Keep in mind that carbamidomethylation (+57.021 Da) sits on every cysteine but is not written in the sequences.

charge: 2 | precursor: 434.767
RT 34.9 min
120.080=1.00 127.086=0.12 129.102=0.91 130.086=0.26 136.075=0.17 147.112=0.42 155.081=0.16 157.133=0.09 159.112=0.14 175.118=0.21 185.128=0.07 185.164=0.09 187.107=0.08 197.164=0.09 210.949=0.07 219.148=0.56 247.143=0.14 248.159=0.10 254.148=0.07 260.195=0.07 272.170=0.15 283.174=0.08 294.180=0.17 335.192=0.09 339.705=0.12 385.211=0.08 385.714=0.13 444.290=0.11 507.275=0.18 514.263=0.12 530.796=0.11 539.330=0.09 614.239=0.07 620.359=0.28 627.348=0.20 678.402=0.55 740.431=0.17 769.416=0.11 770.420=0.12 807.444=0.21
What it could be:
  KLIGYFK 99%
Mods: none
Molecular formula: C44H69N9O9
Theoretical neutral mass: 867.5218 Da
Share of listed intensity explained: 43%
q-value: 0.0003
From protein: Calsequestrin-1 (Casq1, O09165)
Position in protein: 181-187
Organism: Mus musculus
Termini: one end was not made by the enzyme
Order not fixed by the main ion series: G4-Y5
Marked peaks:
120.080=1.00(imm(F)) 127.086=0.12(unknown) 129.102=0.91(y1-H2O) 130.086=0.26(y1-NH3) 136.075=0.17(imm(Y)) 147.112=0.42(y1) 155.081=0.16(unknown) 157.133=0.09(unknown) 159.112=0.14(unknown) 175.118=0.21(unknown) 185.128=0.07(unknown) 185.164=0.09(unknown) 187.107=0.08(unknown) 197.164=0.09(unknown) 210.949=0.07(unknown) 219.148=0.56(unknown) 247.143=0.14(unknown) 248.159=0.10(unknown) 254.148=0.07(unknown) 260.195=0.07(unknown) 272.170=0.15(unknown) 283.174=0.08(unknown) 294.180=0.17(y2) 335.192=0.09(unknown) 339.705=0.12(unknown) 385.211=0.08(unknown) 385.714=0.13(unknown) 444.290=0.11(unknown) 507.275=0.18(unknown) 514.263=0.12(y4) 530.796=0.11(unknown) 539.330=0.09(unknown) 614.239=0.07(unknown) 620.359=0.28(unknown) 627.348=0.20(y5) 678.402=0.55(unknown) 740.431=0.17(y6) 769.416=0.11(unknown) 770.420=0.12(unknown) 807.444=0.21(unknown)

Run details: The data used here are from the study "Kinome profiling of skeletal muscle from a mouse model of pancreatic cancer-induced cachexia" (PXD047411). Origin (species): Mus musculus. Sample conditions: strain: C57BL/6J; material: quadriceps muscle; extract: multiplexed kinase inhibitor bead enrichment. The proteins underwent trypsin digestion. These are HCD spectra acquired on Q Exactive HF.